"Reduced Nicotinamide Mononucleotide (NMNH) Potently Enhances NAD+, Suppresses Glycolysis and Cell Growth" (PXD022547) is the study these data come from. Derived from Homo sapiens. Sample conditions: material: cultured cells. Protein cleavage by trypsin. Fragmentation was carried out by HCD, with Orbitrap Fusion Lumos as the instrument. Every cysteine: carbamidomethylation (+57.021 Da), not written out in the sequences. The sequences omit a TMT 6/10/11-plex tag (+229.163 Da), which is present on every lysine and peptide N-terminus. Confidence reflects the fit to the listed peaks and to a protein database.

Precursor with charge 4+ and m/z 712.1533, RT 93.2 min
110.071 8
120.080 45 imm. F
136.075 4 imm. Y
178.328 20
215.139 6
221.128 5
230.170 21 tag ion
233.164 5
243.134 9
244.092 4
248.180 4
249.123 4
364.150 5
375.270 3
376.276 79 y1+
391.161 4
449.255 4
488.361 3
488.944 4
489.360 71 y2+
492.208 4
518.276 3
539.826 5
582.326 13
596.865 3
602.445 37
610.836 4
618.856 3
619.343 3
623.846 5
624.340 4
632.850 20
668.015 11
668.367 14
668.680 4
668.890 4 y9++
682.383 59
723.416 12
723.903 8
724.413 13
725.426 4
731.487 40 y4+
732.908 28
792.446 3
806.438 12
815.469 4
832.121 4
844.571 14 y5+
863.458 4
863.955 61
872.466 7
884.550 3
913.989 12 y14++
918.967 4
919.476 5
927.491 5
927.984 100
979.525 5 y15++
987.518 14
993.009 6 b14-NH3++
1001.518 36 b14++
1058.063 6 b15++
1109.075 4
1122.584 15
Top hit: MKIGMAQFGSNYQSIIELK
Estimated probability: 80%
Competing matches: MKIGMAQFGSNYQSIEILK 10%
These differ by one swap of neighbours.
Neutral mass: 2844.584 Da